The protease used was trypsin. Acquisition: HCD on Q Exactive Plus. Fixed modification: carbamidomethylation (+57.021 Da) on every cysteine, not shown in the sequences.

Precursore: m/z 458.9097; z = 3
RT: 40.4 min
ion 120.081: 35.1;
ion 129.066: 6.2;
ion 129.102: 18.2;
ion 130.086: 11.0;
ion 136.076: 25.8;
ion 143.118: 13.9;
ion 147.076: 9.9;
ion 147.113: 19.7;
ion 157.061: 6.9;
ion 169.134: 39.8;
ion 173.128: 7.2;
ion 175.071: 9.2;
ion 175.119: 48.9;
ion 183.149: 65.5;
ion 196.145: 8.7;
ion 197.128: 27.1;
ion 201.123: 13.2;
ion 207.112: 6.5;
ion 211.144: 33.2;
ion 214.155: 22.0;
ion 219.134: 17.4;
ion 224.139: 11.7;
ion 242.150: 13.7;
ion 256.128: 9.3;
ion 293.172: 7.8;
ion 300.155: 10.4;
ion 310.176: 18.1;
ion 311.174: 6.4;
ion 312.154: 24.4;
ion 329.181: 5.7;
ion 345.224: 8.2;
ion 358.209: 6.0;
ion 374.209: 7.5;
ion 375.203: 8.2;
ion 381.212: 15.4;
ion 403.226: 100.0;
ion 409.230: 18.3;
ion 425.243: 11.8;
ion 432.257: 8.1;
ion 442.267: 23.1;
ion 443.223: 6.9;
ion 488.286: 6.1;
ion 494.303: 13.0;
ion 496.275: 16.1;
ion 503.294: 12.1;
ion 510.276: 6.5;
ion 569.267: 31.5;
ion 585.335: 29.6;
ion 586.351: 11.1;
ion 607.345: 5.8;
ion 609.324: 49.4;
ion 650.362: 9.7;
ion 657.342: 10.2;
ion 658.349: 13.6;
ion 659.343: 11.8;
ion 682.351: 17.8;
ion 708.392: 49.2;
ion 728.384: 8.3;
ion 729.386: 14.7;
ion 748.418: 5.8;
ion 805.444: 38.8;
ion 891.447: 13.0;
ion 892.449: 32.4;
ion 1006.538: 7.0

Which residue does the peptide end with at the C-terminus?
Arginine, symbol R.

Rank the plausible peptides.
SSVPIYAFTPHR
Match confidence: 0.99
Other candidates: none close

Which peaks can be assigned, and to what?
y1 175.12
imm. F 120.08
imm. Y 136.08
y3 409.23
y7 891.45
y5 657.34
a2 147.08
b3-H2O 256.13
b2 175.07
y6 728.38
b2-H2O 157.06
y4 510.28
y5++ 329.18

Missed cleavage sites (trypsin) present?
No, none.

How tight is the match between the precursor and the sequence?
The theoretical value, m/z 458.9103, yields a relative error of -1.4 ppm.

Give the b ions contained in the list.
b2.